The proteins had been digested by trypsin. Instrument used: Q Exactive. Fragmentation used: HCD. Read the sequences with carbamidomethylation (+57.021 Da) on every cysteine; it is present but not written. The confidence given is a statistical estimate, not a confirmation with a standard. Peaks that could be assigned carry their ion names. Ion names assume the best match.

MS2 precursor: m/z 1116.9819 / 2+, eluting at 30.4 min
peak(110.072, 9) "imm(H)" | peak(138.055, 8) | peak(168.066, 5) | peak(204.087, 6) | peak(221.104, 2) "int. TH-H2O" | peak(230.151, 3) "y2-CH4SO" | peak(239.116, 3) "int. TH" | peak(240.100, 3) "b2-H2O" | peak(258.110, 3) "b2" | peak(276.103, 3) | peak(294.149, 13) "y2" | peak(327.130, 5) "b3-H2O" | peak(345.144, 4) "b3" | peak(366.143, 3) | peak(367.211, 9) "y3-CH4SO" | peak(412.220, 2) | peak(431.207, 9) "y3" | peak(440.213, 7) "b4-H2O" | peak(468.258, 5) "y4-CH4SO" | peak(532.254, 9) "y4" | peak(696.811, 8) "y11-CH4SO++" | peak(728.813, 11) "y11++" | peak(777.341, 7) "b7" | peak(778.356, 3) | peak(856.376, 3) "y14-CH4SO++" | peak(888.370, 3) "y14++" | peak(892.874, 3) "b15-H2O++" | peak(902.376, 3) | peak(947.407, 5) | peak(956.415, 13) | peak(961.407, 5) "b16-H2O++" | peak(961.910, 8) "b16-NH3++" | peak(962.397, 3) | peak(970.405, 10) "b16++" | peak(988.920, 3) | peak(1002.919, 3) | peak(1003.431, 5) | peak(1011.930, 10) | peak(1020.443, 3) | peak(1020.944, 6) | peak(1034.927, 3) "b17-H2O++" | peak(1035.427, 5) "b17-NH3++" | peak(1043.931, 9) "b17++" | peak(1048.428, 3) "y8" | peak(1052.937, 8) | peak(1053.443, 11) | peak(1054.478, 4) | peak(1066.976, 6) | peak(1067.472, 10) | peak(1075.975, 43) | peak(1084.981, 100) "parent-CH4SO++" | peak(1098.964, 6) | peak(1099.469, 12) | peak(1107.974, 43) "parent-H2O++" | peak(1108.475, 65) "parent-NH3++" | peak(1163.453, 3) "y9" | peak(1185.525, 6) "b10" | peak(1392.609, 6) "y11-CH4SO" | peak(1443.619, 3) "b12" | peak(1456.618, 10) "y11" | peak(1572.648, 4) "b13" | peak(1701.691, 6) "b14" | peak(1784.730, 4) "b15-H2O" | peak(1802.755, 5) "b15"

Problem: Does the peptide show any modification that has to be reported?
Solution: Yes, the peptide has oxidation on M17.

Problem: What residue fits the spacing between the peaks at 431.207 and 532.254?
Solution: Spacing 101.047 -> threonine (T), residue mass 101.048.

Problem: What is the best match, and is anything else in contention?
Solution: EQSIFGDHRDEEEETHM(+15.99)K
ID confidence: 99%

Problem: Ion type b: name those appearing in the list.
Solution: b2, b3, b7, b10, b12, b13, b14, b15, b16 and b17.

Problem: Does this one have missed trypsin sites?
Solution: The sequence shows 1: after R9.

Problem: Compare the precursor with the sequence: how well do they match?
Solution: The theoretical value, m/z 1116.9767, yields a relative error of +4.6 ppm.